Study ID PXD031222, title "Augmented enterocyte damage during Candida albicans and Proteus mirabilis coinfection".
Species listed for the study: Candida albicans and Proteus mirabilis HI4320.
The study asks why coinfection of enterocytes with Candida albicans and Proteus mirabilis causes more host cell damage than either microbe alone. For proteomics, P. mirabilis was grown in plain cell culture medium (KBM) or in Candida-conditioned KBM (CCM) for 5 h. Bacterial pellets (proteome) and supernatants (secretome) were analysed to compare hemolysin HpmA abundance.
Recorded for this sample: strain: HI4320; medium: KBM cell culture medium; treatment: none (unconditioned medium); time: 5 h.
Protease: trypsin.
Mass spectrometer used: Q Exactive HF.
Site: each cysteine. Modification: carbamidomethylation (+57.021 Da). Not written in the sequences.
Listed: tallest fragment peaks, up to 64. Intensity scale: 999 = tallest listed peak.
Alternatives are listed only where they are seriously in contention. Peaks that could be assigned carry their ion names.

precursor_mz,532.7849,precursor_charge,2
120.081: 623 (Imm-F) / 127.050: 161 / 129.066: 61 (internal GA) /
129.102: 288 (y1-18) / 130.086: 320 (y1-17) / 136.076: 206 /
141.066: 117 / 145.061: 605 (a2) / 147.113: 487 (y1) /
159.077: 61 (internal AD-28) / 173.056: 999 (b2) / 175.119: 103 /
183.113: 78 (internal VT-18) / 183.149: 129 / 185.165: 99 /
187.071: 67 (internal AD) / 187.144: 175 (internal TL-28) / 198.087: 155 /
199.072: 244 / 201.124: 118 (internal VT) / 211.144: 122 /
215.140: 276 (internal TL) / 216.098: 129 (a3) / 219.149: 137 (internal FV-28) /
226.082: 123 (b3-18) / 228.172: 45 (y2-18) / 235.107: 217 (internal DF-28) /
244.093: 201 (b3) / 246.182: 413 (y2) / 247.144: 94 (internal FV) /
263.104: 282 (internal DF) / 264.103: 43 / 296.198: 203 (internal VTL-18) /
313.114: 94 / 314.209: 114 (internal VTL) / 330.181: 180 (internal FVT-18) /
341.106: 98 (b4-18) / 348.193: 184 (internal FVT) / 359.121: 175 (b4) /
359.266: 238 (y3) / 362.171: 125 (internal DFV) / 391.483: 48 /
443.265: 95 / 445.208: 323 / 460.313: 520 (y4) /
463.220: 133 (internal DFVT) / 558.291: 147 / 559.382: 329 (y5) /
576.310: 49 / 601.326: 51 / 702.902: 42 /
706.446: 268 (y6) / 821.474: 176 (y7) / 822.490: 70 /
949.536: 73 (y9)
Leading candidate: N[Deamidated]GADFVTLVK - secure
Mods: deamidation on N1; Calculated monoisotopic mass: 1063.5550 Da; Backbone bonds with an ion: 9 of 9; Taxon: Proteus mirabilis; Observed mass: 1063.555 Da; Order taken from the database: none